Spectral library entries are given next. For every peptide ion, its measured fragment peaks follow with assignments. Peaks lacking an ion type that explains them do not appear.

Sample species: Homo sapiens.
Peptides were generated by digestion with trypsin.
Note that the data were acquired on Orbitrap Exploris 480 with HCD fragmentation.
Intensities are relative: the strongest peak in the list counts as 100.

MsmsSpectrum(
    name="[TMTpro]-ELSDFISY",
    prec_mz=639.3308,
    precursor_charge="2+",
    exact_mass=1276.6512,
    peakList={120.081: (72, "immonium F"), 136.076: (14, "immonium Y"), 173.129: (2, "internal LS-CO"), 182.081: (39, "y1"), 201.124: (5, "internal LS"), 203.066: (2, "internal SD"), 251.103: (4, "y2-H2O"), 269.113: (22, "y2"), 305.215: (4, "intact tag"), 406.262: (3, "a1"), 434.257: (26, "b1"), 519.346: (2, "a2"), 547.341: (11, "b2"), 616.362: (4, "b3-H2O"), 634.373: (7, "b3"), 731.390: (4, "b4-H2O"), 749.400: (100, "b4"), 868.474: (13, "a5"), 896.469: (18, "b5")}
)
Est. probability: 0.99

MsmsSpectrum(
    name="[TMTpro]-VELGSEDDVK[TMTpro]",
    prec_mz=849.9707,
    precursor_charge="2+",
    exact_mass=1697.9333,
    peakList={305.215: (70, "intact tag"), 376.288: (48, "a1"), 404.283: (100, "b1"), 451.320: (74, "y1"), 505.331: (13, "a2"), 533.325: (83, "b2"), 550.388: (44, "y2"), 618.415: (12, "a3"), 646.409: (37, "b3"), 665.415: (39, "y3"), 703.431: (16, "b4"), 780.445: (19, "y4"), 790.462: (10, "b5"), 996.522: (10, "y6"), 1034.537: (24, "b7"), 1053.537: (16, "y7"), 1149.556: (46, "b8"), 1166.626: (14, "y8"), 1248.631: (14, "b9"), 1295.667: (21, "y9")}
)
Est. probability: 0.99

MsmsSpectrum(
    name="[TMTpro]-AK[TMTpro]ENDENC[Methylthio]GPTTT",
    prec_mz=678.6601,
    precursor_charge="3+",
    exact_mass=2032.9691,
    peakList={120.066: (37, "y1"), 203.103: (30, "y2-H2O"), 221.114: (31, "y2"), 305.215: (88, "intact tag"), 376.252: (41, "b1"), 404.781: (70, "b2++"), 469.301: (34, "b3++"), 526.321: (17, "b4++"), 583.836: (100, "b5++"), 648.357: (43, "b6++"), 648.860: (54, "b6++ 13C"), 705.380: (76, "b7++"), 808.388: (25, "b9++")}
)
Est. probability: 0.99

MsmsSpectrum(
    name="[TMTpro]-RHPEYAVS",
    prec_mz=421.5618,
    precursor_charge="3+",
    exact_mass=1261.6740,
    peakList={110.071: (100, "immonium H"), 136.076: (27, "immonium Y"), 305.215: (35, "intact tag"), 404.225: (17, "b4-NH3++"), 412.739: (94, "b4++"), 461.316: (11, "b1"), 494.270: (52, "b5++"), 529.789: (13, "b6++"), 581.348: (14, "b2-NH3")}
)
Est. probability: 0.95

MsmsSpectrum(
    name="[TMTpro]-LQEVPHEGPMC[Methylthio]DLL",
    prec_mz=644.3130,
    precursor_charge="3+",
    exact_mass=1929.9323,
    peakList={305.215: (40, "intact tag"), 418.298: (39, "b1"), 504.791: (22, "b6++"), 546.357: (35, "b2"), 569.314: (32, "b7++"), 597.827: (20, "b8++"), 647.407: (18, "a3"), 675.400: (100, "b3"), 774.469: (90, "b4")}
)
Est. probability: 0.99